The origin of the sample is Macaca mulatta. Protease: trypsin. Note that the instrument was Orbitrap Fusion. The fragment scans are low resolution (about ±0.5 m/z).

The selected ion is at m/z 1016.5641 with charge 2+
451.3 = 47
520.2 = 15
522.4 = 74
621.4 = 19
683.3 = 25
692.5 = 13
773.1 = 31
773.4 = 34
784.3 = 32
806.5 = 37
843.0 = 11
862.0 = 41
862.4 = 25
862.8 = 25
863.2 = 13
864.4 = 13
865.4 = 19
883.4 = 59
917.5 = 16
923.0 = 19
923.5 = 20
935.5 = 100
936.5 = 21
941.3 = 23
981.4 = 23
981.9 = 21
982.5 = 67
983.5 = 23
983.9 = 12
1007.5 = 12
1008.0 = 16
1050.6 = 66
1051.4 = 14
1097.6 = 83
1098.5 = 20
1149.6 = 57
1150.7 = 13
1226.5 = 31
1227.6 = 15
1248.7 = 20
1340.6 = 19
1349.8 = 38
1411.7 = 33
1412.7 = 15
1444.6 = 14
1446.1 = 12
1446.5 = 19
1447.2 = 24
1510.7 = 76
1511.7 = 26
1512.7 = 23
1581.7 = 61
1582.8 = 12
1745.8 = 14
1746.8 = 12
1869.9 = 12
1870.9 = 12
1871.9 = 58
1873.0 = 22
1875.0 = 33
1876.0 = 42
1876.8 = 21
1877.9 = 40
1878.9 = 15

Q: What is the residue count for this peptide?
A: 13 residues long.

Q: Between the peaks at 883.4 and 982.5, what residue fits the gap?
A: Peak-to-peak difference 99.1; matches valine (V), residue mass 99.1.

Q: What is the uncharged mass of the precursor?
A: Computed: 2031.114 Da. Method: (m/z − 1.00728) × 2.

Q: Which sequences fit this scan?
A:
1. [TMTpro]-SQYTVVDENAVAK[TMTpro] | firm, 99%

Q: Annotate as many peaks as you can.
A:
451.3,y1+
522.4,y2+
621.4,y3+
692.5,y4+
806.5,y5+
935.5,y6+
1050.6,y7+
1149.6,y8+
1248.7,y9+
1349.8,y10+
520.2,b2+
683.3,b3+
784.3,b4+
883.4,b5+
982.5,b6+
1097.6,b7+
1226.5,b8+
1340.6,b9+
1411.7,b10+
1510.7,b11+
1581.7,b12+
917.5,y6-H2O+
865.4,b5-H2O+
1007.5,p-H2O++
936.5,y6+ M+1
983.5,b6+ M+1
1051.4,y7+ M+1
1098.5,b7+ M+1
1150.7,y8+ M+1
1227.6,b8+ M+1
1412.7,b10+ M+1
1511.7,b11+ M+1
1582.8,b12+ M+1

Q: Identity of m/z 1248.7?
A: That peak, m/z 1248.7, is y9+: the last 9 residues (VVDENAVAK), charge 1+.